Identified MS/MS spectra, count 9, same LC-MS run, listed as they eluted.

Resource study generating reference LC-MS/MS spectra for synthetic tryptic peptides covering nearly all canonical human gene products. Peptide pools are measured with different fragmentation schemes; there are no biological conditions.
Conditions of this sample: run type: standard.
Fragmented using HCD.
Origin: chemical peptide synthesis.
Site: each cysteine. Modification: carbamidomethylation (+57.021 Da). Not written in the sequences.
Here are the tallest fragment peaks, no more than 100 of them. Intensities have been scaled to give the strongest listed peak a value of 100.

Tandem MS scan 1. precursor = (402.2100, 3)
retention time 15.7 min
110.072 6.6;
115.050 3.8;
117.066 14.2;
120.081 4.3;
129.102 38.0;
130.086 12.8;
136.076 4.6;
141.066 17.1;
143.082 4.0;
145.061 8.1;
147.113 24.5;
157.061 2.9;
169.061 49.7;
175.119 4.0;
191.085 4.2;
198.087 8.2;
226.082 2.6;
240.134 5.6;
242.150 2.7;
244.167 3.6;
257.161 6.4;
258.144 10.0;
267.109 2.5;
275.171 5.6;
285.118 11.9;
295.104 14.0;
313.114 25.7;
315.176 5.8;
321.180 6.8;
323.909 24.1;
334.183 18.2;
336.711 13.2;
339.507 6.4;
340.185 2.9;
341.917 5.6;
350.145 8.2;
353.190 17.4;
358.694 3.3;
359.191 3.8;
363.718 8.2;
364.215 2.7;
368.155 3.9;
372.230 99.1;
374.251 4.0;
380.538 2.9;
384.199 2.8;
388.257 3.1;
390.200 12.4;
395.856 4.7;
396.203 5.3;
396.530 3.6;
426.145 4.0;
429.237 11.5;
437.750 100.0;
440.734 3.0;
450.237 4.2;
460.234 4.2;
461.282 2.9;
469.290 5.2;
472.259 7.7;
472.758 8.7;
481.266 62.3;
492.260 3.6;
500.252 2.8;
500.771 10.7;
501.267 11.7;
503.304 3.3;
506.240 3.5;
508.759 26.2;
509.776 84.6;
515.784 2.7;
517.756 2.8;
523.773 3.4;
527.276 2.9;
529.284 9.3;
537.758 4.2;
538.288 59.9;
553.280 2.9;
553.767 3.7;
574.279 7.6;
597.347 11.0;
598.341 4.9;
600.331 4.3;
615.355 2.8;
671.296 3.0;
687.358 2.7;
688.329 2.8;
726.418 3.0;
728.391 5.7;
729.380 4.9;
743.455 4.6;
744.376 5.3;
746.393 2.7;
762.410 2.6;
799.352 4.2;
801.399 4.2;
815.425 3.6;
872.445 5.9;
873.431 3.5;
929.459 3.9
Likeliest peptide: EGGSMARQLQK
Posterior probability: 90%
Precursor error: +4.3 ppm | Explained intensity: 66% | Neutral mass: 1203.608 Da | Stretches of unproven order: R7-Q8
Peak identities:
115.050 → int. GG
117.066 → int. GS-CO
129.102 → y(1)-H2O
130.086 → y(1)-NH3
145.061 → int. GS
147.113 → y(1)
169.061 → b(2)-H2O
226.082 → b(3)-H2O
242.150 → int. QL
257.161 → y(2)-H2O
258.144 → y(2)-NH3
275.171 → y(2)
313.114 → b(4)-H2O
321.180 → y(8)³⁺
336.711 → y(5)²⁺
340.185 → y(9)³⁺
363.718 → y(6)-NH3²⁺
372.230 → y(6)²⁺
388.257 → y(3)
396.203 → precursor-H2O³⁺
396.530 → precursor-NH3³⁺
429.237 → y(7)-NH3²⁺
437.750 → y(7)²⁺
469.290 → int. ARQL
472.259 → y(8)-H2O²⁺
472.758 → y(8)-H2O²⁺ iso1
481.266 → y(8)²⁺
500.771 → y(9)-H2O²⁺
501.267 → y(9)-NH3²⁺
509.776 → y(9)²⁺
529.284 → y(10)-H2O²⁺
538.288 → y(10)²⁺
671.296 → b(7)-H2O
743.455 → y(6)
799.352 → b(8)-H2O

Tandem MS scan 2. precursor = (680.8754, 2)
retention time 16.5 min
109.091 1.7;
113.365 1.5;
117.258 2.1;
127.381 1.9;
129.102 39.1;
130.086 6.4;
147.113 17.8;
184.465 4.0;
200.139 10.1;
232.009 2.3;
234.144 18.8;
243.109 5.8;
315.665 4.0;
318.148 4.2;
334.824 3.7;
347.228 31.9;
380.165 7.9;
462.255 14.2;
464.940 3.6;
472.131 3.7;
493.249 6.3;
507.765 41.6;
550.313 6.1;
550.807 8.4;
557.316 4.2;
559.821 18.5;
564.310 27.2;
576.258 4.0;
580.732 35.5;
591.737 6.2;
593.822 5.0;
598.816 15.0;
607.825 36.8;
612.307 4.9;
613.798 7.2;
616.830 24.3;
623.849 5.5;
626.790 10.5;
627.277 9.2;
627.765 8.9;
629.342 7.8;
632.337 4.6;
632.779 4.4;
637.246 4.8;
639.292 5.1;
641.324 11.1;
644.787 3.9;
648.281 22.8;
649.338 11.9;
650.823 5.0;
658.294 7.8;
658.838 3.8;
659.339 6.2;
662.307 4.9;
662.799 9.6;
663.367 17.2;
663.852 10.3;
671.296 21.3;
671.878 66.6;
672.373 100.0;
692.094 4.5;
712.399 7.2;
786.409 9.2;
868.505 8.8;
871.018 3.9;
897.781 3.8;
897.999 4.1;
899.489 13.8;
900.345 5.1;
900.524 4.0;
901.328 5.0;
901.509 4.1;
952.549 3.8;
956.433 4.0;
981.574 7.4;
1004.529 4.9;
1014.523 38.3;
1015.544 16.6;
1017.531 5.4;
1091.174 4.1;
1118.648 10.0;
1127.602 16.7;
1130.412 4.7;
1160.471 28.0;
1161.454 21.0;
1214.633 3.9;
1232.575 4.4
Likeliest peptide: NQHLRHLDLSK
Posterior probability: 99%
Precursor error: -0.6 ppm | Explained intensity: 55% | Neutral mass: 1359.736 Da | Stretches of unproven order: none
Peak identities:
129.102 → y(1)-H2O
130.086 → y(1)-NH3
147.113 → y(1)
234.144 → y(2)
243.109 → b(2)
347.228 → y(3)
380.165 → b(3)
462.255 → y(4)
493.249 → b(4)
507.765 → b(8)²⁺
559.821 → y(9)²⁺
564.310 → b(9)²⁺
598.816 → b(10)-H2O²⁺
607.825 → b(10)²⁺
623.849 → y(10)²⁺
632.337 → b(5)-NH3
671.878 → precursor-H2O²⁺
672.373 → precursor-NH3²⁺
712.399 → y(6)
786.409 → b(6)
868.505 → y(7)
899.489 → b(7)
981.574 → y(8)
1014.523 → b(8)
1118.648 → y(9)
1127.602 → b(9)
1214.633 → b(10)

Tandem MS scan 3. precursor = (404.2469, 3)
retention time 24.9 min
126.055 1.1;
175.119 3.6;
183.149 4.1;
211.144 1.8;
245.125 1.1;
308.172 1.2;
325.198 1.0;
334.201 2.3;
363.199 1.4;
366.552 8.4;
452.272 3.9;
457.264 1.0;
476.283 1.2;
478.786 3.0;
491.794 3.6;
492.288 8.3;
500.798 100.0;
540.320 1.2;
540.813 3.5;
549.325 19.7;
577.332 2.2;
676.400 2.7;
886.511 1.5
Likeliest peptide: IPPARVTLTSR
Posterior probability: 99%
Precursor error: -0.4 ppm | Explained intensity: 96% | Neutral mass: 1209.719 Da | Stretches of unproven order: A4-R5, T9-S10
Peak identities:
175.119 → y(1)
183.149 → a(2)
211.144 → b(2)
245.125 → y(2)-NH3
325.198 → int. PAR
334.201 → y(9)³⁺
363.199 → y(3)
366.552 → y(10)³⁺
452.272 → y(8)²⁺
476.283 → y(4)
491.794 → y(9)-H2O²⁺
492.288 → y(9)-NH3²⁺
500.798 → y(9)²⁺
540.320 → y(10)-H2O²⁺
540.813 → y(10)-NH3²⁺
549.325 → y(10)²⁺
577.332 → y(5)
676.400 → y(6)
886.511 → y(8)-NH3

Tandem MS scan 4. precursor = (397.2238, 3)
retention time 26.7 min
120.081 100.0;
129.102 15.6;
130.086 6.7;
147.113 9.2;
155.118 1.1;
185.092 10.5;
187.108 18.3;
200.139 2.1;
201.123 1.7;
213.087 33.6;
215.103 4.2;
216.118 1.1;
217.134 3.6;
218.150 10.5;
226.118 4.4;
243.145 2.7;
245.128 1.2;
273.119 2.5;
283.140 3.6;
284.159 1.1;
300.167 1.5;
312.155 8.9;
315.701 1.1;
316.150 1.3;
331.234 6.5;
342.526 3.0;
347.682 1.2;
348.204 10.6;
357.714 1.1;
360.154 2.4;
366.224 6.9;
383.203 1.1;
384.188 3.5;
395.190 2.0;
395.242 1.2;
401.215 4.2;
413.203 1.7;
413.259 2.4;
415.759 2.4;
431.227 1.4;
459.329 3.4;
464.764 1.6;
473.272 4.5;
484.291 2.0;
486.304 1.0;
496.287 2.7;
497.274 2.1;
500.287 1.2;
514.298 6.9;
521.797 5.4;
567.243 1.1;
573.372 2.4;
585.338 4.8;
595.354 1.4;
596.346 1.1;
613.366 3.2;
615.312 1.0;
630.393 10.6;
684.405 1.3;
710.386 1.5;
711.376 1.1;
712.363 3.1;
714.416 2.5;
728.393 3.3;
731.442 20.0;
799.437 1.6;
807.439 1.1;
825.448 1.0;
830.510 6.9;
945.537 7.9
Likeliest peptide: FPDVTGNKIAK
Posterior probability: 99%
Precursor error: -0.6 ppm | Explained intensity: 84% | Neutral mass: 1188.650 Da | Stretches of unproven order: none
Peak identities:
120.081 → imm. F
129.102 → y(1)-H2O
130.086 → y(1)-NH3
147.113 → y(1)
185.092 → int. PD-CO
187.108 → int. DV-CO
200.139 → y(2)-H2O
201.123 → y(2)-NH3
213.087 → int. PD
215.103 → int. DV
217.134 → a(2)
218.150 → y(2)
243.145 → int. NK
245.128 → b(2)
273.119 → int. TGN
300.167 → int. GNK
312.155 → int. PDV
315.701 → y(6)²⁺
316.150 → int. DVT
331.234 → y(3)
348.204 → y(10)³⁺
357.714 → y(7)-NH3²⁺
360.154 → b(3)
366.224 → y(7)²⁺
401.215 → int. TGNK
413.203 → int. PDVT
415.759 → y(8)²⁺
459.329 → y(4)
464.764 → y(9)-NH3²⁺
473.272 → y(9)²⁺
521.797 → y(10)²⁺
573.372 → y(5)
613.366 → y(6)-NH3
630.393 → y(6)
714.416 → y(7)-NH3
731.442 → y(7)
830.510 → y(8)
945.537 → y(9)

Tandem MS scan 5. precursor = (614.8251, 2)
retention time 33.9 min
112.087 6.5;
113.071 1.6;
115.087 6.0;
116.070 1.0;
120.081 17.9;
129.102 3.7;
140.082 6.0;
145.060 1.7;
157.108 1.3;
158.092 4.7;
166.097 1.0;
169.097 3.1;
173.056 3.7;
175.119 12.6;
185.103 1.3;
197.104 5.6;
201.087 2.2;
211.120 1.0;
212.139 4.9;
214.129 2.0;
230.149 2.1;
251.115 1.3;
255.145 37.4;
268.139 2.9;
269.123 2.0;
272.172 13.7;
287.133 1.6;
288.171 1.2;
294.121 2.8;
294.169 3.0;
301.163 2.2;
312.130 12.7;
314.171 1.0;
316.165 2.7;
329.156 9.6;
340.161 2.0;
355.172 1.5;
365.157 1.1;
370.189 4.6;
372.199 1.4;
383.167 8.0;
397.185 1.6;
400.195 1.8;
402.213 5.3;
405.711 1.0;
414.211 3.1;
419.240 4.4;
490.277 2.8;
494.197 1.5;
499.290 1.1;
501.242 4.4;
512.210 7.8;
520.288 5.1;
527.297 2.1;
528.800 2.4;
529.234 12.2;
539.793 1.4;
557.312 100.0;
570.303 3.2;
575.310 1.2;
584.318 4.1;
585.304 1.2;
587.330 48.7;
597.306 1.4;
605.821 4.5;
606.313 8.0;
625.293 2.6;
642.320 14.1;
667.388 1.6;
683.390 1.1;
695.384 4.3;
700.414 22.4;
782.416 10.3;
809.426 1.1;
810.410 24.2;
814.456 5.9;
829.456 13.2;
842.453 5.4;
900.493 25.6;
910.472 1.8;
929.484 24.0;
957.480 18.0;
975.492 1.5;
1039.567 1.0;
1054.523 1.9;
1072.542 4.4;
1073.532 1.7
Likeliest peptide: DGRAELPAFPR
Posterior probability: 99%
Precursor error: -0.3 ppm | Explained intensity: 85% | Neutral mass: 1227.636 Da | Stretches of unproven order: none
Peak identities:
112.087 → imm. R-NH3
120.081 → imm. F
145.060 → a(2)
157.108 → y(1)-H2O
158.092 → y(1)-NH3
169.097 → int. PA
173.056 → b(2)
175.119 → y(1)
201.087 → int. AE
214.129 → int. GR
255.145 → y(2)-NH3
272.172 → y(2)
294.169 → y(5)²⁺
301.163 → a(3)
312.130 → b(3)-NH3
314.171 → int. AEL
316.165 → int. PAF
329.156 → b(3)
370.189 → b(7)²⁺
372.199 → a(4)
383.167 → b(4)-NH3
400.195 → b(4)
402.213 → y(3)-NH3
405.711 → b(8)²⁺
414.211 → int. GRAE
419.240 → y(3)
490.277 → y(4)
501.242 → a(5)
512.210 → b(5)-NH3
520.288 → y(9)-NH3²⁺
528.800 → y(9)²⁺
529.234 → b(5)
557.312 → y(10)²⁺
570.303 → y(5)-NH3
587.330 → y(5)
605.821 → precursor-H2O²⁺
606.313 → precursor-NH3²⁺
625.293 → b(6)-NH3
642.320 → b(6)
683.390 → y(6)-NH3
700.414 → y(6)
782.416 → a(8)
810.410 → b(8)
829.456 → y(7)
900.493 → y(8)
929.484 → a(9)
957.480 → b(9)
1039.567 → y(9)-NH3
1054.523 → b(10)

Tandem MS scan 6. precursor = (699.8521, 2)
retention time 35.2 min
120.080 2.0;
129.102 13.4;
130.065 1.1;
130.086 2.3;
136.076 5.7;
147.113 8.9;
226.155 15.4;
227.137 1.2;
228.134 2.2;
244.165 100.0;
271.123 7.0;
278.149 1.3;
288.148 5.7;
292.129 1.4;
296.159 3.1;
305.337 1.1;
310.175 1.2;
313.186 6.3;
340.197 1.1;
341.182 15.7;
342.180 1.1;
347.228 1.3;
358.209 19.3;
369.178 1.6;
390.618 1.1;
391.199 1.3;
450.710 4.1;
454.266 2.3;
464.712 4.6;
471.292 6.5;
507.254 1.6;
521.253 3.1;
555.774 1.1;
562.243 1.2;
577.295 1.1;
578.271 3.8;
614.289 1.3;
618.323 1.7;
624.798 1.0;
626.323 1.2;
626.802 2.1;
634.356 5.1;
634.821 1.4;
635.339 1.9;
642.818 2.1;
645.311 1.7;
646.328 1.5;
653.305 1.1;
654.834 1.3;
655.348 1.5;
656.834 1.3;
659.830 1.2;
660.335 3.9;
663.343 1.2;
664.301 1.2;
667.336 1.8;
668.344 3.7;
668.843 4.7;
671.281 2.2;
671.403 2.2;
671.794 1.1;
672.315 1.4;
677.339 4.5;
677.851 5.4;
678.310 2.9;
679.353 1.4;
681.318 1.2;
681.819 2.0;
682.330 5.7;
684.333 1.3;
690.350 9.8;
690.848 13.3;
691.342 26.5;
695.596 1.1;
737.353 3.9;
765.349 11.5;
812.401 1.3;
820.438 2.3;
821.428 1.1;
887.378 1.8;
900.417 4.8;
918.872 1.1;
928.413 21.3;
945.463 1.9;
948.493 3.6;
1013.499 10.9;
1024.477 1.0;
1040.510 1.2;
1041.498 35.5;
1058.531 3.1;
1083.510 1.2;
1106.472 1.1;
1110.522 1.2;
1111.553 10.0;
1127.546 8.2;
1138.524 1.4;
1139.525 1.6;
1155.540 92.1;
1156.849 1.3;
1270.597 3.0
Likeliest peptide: MRYGAWYLNPK
Posterior probability: 99%
Precursor error: -1.3 ppm | Explained intensity: 79% | Neutral mass: 1397.690 Da | Stretches of unproven order: M1-R2, G4-A5
Peak identities:
129.102 → y(1)-H2O
130.086 → y(1)-NH3
136.076 → imm. Y
147.113 → y(1)
226.155 → y(2)-H2O
227.137 → y(2)-NH3
228.134 → int. LN
244.165 → y(2)
271.123 → b(2)-NH3
288.148 → b(2)
292.129 → int. YGA
340.197 → y(3)-H2O
341.182 → y(3)-NH3
358.209 → y(3)
391.199 → int. YLN
454.266 → y(4)-NH3
464.712 → b(7)²⁺
471.292 → y(4)
521.253 → b(8)²⁺
562.243 → b(5)-NH3
578.271 → b(9)²⁺
626.802 → b(10)²⁺
634.356 → y(5)
690.848 → precursor-H2O²⁺
691.342 → precursor-NH3²⁺
737.353 → a(6)
765.349 → b(6)
820.438 → y(6)
900.417 → a(7)
928.413 → b(7)
948.493 → y(8)
1013.499 → a(8)
1024.477 → b(8)-NH3
1041.498 → b(8)
1111.553 → y(9)
1127.546 → a(9)
1138.524 → b(9)-NH3
1139.525 → b(9)-NH3 iso1
1155.540 → b(9)

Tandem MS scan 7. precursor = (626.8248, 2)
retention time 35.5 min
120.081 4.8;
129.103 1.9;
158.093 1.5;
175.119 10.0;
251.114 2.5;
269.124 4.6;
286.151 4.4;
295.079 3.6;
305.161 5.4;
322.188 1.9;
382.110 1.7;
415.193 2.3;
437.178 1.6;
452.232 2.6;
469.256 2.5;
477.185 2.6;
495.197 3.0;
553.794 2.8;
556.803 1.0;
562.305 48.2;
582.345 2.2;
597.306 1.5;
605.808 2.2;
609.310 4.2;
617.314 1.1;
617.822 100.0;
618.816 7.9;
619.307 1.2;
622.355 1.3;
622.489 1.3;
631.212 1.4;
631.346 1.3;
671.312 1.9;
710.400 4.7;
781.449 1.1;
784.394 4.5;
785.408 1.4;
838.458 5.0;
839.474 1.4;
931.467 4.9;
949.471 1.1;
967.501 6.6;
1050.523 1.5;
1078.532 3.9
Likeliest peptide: EREGAGALFFR
Posterior probability: 99%
Precursor error: -0.8 ppm | Explained intensity: 83% | Neutral mass: 1251.635 Da | Stretches of unproven order: G4-A5, G6-A7
Peak identities:
120.081 → imm. F
158.093 → y(1)-NH3
175.119 → y(1)
269.124 → b(2)-NH3
286.151 → b(2)
305.161 → y(2)-NH3
322.188 → y(2)
415.193 → b(3)
452.232 → y(3)-NH3
469.256 → y(3)
553.794 → y(10)-NH3²⁺
562.305 → y(10)²⁺
582.345 → y(4)
617.822 → precursor-H2O²⁺
671.312 → b(7)
710.400 → y(6)
784.394 → b(8)
838.458 → y(8)
931.467 → b(9)
967.501 → y(9)
1078.532 → b(10)

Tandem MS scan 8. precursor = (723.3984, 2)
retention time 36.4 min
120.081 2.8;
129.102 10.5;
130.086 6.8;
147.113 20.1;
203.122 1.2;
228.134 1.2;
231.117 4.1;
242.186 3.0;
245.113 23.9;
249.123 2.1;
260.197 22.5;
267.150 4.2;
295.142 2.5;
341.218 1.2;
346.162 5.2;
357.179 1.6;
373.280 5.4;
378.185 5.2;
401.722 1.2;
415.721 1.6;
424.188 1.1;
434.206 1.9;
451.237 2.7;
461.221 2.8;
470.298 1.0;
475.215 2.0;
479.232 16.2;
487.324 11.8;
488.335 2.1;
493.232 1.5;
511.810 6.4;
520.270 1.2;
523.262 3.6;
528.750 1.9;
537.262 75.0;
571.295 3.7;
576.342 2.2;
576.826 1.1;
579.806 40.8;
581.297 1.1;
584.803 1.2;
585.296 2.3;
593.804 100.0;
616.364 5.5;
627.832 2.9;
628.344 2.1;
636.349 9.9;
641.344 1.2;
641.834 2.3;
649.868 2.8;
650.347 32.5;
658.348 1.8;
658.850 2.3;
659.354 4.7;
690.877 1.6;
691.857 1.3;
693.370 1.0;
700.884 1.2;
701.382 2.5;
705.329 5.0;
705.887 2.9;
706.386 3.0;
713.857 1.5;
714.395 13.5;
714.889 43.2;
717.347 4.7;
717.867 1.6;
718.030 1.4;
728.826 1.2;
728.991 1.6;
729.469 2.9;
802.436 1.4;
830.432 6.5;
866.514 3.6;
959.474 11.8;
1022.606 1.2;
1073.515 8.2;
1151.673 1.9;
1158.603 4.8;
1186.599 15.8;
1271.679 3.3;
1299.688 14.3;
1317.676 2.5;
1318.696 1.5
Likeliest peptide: FFERHLENLLK
Posterior probability: 99%
Precursor error: -0.3 ppm | Explained intensity: 71% | Neutral mass: 1444.782 Da | Stretches of unproven order: none
Peak identities:
120.081 → imm. F
129.102 → y(1)-H2O
130.086 → y(1)-NH3
147.113 → y(1)
228.134 → int. NL
242.186 → y(2)-H2O
260.197 → y(2)
267.150 → a(2)
295.142 → b(2)
341.218 → int. NLL
357.179 → int. LEN
373.280 → y(3)
415.721 → b(6)²⁺
424.188 → b(3)
470.298 → y(4)-NH3
487.324 → y(4)
511.810 → y(8)²⁺
528.750 → b(8)-NH3²⁺
537.262 → b(8)²⁺
584.803 → b(9)-H2O²⁺
585.296 → b(9)-NH3²⁺
593.804 → b(9)²⁺
616.364 → y(5)
641.344 → b(10)-H2O²⁺
641.834 → b(10)-NH3²⁺
649.868 → y(10)²⁺
650.347 → b(10)²⁺
714.395 → precursor-H2O²⁺
714.889 → precursor-NH3²⁺
717.347 → b(5)
802.436 → a(6)
830.432 → b(6)
866.514 → y(7)
959.474 → b(7)
1022.606 → y(8)
1073.515 → b(8)
1158.603 → a(9)
1186.599 → b(9)
1299.688 → b(10)

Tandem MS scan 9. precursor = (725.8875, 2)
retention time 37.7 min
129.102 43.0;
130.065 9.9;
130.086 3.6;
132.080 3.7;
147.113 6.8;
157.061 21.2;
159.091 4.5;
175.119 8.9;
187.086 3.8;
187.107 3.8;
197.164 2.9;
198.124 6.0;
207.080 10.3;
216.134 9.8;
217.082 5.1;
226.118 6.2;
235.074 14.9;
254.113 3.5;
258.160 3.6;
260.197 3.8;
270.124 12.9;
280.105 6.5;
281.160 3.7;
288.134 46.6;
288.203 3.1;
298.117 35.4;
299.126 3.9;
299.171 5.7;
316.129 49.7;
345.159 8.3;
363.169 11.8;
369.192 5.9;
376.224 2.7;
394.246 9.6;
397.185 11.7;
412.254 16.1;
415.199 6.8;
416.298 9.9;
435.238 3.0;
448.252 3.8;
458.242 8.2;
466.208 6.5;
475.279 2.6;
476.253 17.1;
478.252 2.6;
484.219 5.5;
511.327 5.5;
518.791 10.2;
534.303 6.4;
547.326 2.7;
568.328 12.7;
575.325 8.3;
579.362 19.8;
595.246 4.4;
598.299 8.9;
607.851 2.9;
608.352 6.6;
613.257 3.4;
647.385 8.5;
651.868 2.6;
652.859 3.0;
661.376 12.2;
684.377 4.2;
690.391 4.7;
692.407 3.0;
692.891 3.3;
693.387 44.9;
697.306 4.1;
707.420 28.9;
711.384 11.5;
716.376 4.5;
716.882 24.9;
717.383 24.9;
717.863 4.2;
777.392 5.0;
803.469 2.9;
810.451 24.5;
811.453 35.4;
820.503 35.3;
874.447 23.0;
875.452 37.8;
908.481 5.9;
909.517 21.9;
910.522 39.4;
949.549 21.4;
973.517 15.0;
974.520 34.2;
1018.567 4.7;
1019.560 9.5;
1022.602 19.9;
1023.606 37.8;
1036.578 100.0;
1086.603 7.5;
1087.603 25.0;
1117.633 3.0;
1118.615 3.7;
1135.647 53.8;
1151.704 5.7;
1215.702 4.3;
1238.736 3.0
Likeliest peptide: EWVSELQYRIK
Posterior probability: 99%
Precursor error: -0.8 ppm | Explained intensity: 45% | Neutral mass: 1449.760 Da | Stretches of unproven order: E1-W2
Peak identities:
129.102 → y(1)-H2O
130.086 → y(1)-NH3
147.113 → y(1)
159.091 → imm. W
187.107 → int. VS
217.082 → int. SE
260.197 → y(2)
288.134 → a(2)
298.117 → b(2)-H2O
316.129 → b(2)
397.185 → b(3)-H2O
415.199 → b(3)
416.298 → y(3)
475.279 → y(7)²⁺
484.219 → b(4)-H2O
518.791 → y(8)²⁺
568.328 → y(9)²⁺
579.362 → y(4)
613.257 → b(5)-H2O
652.859 → y(10)-NH3²⁺
690.391 → y(5)-NH3
707.420 → y(5)
716.882 → precursor-H2O²⁺
717.383 → precursor-NH3²⁺
803.469 → y(6)-NH3
820.503 → y(6)
949.549 → y(7)
1018.567 → y(8)-H2O
1019.560 → y(8)-NH3
1036.578 → y(8)
1117.633 → y(9)-H2O
1118.615 → y(9)-NH3
1135.647 → y(9)